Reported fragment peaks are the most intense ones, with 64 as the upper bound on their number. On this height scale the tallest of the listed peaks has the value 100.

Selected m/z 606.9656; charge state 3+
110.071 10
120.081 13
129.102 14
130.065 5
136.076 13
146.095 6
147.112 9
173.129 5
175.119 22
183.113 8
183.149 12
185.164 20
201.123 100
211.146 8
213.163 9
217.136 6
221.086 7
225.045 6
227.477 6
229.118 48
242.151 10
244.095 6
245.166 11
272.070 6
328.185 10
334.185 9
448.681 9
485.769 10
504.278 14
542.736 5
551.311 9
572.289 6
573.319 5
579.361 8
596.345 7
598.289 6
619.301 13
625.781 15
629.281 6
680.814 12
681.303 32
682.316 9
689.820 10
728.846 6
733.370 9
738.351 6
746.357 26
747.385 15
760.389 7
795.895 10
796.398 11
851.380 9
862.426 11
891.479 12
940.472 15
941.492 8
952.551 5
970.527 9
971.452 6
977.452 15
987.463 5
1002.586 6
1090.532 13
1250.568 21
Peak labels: 175.119 = y1, 201.123 = a2, 229.118 = b2, 242.151 = internal LQ, 328.185 = b3, 504.278 = y4, 551.311 = b5-H2O, 619.301 = y5, 625.781 = y10²⁺, 680.814 = y11-H2O²⁺, 681.303 = y11-NH3²⁺, 689.820 = y11²⁺, 746.357 = y12²⁺, 747.385 = y6, 795.895 = y13²⁺, 796.398 = y13²⁺ 13C, 862.426 = y7, 977.452 = y8, 1090.532 = y9, 1250.568 = y10
Interpretation: DLVLQC[Carbamidomethyl]LDDKDESIR 99%
Modified residues: carbamidomethylation on C6
Molecular formula: C75H127N21O29S
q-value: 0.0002
Source protein: AP-3 complex subunit delta-1 (AP3D1, Q865S1)
Protein positions: 343-357
Measured neutral mass: 1817.875 Da
Stretches of unproven order: D1-L2, E12-I14

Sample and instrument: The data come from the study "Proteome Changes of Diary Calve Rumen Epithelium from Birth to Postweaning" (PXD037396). The sample is from Bos taurus. Conditions of this sample: strain: Holstein; material: rumen epithelium. Peptides were generated by digestion with trypsin. Instrument and fragmentation method: Q Exactive HF, HCD.